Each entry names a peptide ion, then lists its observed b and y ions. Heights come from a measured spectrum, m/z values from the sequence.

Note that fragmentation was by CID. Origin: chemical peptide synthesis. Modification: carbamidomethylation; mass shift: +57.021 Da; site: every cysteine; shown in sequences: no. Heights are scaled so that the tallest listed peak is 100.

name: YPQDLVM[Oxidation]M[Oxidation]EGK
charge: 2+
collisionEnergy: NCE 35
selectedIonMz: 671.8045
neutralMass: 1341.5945
MZ: [204.134, 261.123, 314.127, 333.177, 363.662, 389.182, 420.204, 477.717, 480.212, 504.209, 541.746, 590.273, 617.293, 627.248, 716.361, 726.316, 839.400, 863.397, 954.427, 1010.432, 1082.486, 1139.475, 1179.538, 1196.496]
intensity: [4, 4, 1, 2, 1, 4, 1, 1, 9, 18, 12, 100, 11, 30, 14, 25, 23, 5, 29, 2, 20, 11, 1, 4]
label: ["y2", "b2", "y5++", "y3", "y6++", "b3", "y7++", "y8++", "y4", "b4", "y9++", "y10++", "b5", "y5", "b6", "y6", "y7", "b7", "y8", "b8", "y9", "b9", "y10", "b10"]

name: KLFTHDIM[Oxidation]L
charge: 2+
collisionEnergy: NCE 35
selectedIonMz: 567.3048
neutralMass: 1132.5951
MZ: [242.186, 279.137, 314.184, 371.698, 373.181, 389.255, 392.221, 428.240, 490.302, 501.758, 503.257, 507.248, 627.361, 644.307, 742.388, 745.355, 855.472, 892.423, 1002.508, 1005.507]
intensity: [2, 23, 1, 4, 1, 5, 13, 7, 5, 100, 2, 3, 11, 10, 25, 10, 38, 13, 1, 11]
label: ["b2", "y2", "b5++", "b6++", "y6++", "b3", "y3", "b7++", "b4", "b8++", "y8++", "y4", "b5", "y5", "b6", "y6", "b7", "y7", "b8", "y8"]

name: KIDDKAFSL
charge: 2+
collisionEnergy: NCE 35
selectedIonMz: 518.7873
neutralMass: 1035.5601
MZ: [219.134, 242.186, 283.171, 336.190, 357.213, 366.202, 398.198, 409.724, 437.239, 453.240, 472.240, 565.334, 600.335, 671.372, 680.361, 795.388, 818.441, 905.473, 908.472]
intensity: [26, 8, 1, 1, 21, 6, 1, 15, 2, 24, 21, 20, 13, 13, 36, 100, 28, 5, 77]
label: ["y2", "b2", "y5++", "b6++", "b3", "y3", "y7++", "b7++", "y4", "b8++", "b4", "y5", "b5", "b6", "y6", "y7", "b7", "b8", "y8"]

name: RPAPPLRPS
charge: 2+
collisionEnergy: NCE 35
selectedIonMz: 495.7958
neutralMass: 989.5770
MZ: [203.103, 211.629, 254.161, 260.156, 285.174, 325.198, 333.700, 359.204, 369.219, 394.748, 417.745, 422.251, 443.275, 472.288, 519.304, 569.341, 632.388, 666.393, 737.430, 788.489, 834.483, 885.542]
intensity: [13, 2, 9, 3, 1, 8, 22, 1, 1, 100, 4, 6, 80, 2, 2, 8, 14, 15, 7, 1, 57, 8]
label: ["y2", "b4++", "b2", "b5++", "y5++", "b3", "y6++", "y3", "y7++", "b7++", "y8++", "b4", "b8++", "y4", "b5", "y5", "b6", "y6", "y7", "b7", "y8", "b8"]

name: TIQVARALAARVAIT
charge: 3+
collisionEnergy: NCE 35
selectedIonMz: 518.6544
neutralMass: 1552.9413
MZ: [215.139, 233.150, 280.182, 304.187, 335.206, 343.198, 351.219, 370.724, 403.255, 407.761, 427.266, 443.279, 462.785, 498.303, 513.303, 556.849, 559.356, 576.354, 606.383, 625.888, 630.393, 670.412, 701.430, 717.949, 726.954, 740.441, 814.515, 853.525, 885.552, 924.562, 995.600]
intensity: [6, 9, 1, 1, 1, 2, 1, 2, 1, 1, 7, 1, 5, 2, 1, 5, 1, 6, 10, 4, 4, 44, 9, 100, 1, 2, 1, 1, 1, 1, 1]
label: ["b2", "y2", "y5++", "y3", "b6++", "b3", "y7++", "b7++", "y4", "y8++", "b8++", "y9++", "b9++", "b10++", "b5", "y11++", "y5", "b11++", "y12++", "b12++", "y6", "y13++", "y7", "b14++", "y14++", "b7", "y8", "b8", "y9", "b9", "b10"]

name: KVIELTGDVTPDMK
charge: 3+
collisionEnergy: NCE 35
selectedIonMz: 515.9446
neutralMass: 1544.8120
MZ: [147.113, 171.131, 197.094, 228.171, 245.620, 278.153, 292.194, 296.144, 341.255, 342.718, 345.678, 371.229, 393.180, 403.192, 428.742, 431.702, 470.297, 478.277, 482.226, 490.233, 528.800, 538.768, 577.327, 583.381, 591.281, 603.290, 634.840, 659.832, 684.429, 690.349, 700.361, 709.366, 741.451, 805.376, 856.477, 862.398, 955.546, 963.445, 1056.594, 1076.529, 1268.673]
intensity: [1, 1, 2, 2, 7, 13, 2, 16, 13, 11, 11, 5, 2, 6, 22, 26, 12, 100, 19, 55, 32, 3, 2, 19, 100, 8, 9, 10, 23, 22, 14, 4, 8, 9, 22, 11, 10, 1, 2, 1, 1]
label: ["y1", "b3++", "y3++", "b2", "y4++", "y2", "b5++", "y5++", "b3", "b6++", "y6++", "b7++", "y3", "y7++", "b8++", "y8++", "b4", "b9++", "y9++", "y4", "b10++", "y10++", "b11++", "b5", "y5", "y11++", "b12++", "y12++", "b6", "y6", "b13++", "y13++", "b7", "y7", "b8", "y8", "b9", "y9", "b10", "y10", "b12"]